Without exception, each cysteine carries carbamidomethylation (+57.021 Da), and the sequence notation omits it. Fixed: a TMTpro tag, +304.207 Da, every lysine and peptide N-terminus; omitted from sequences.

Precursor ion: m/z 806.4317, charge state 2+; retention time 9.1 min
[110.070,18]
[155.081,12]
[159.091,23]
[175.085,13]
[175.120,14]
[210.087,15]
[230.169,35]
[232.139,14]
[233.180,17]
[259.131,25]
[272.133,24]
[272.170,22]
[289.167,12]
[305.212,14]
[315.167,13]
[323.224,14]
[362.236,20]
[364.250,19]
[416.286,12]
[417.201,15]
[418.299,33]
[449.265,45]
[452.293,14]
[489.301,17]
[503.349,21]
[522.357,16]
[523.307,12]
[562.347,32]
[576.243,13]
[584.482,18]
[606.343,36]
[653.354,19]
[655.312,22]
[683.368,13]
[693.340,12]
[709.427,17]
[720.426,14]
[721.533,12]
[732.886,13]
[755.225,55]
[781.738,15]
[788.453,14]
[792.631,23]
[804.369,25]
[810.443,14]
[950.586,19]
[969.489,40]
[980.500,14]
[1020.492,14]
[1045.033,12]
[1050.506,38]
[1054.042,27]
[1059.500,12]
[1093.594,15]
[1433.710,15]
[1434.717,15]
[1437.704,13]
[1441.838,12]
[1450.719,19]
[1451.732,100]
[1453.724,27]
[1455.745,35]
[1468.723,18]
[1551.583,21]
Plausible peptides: {"GSIFVWASGNGGR": "99%"}
PTMs: only the fixed ones
Molecular formula: C66[13C]7H111N19[15N]2O20
Precursor error: -0.1 ppm
Cleavages seen: 8 of 12
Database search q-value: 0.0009
Measured neutral mass: 1610.849 Da
Labelled peaks: 159.091 imm(W); 175.120 y1; 232.139 y2; 272.133 y3-17; 289.167 y3; 305.212 intact tag; 362.236 b1; 449.265 b2; 562.347 b3; 709.427 b4; 804.369 y8; 1050.506 y10

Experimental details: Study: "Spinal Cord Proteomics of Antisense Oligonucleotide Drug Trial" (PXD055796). In terms of species, the sample is from Homo sapiens. Enzyme: trypsin. Fragmentation: HCD; instrument: Orbitrap Astral.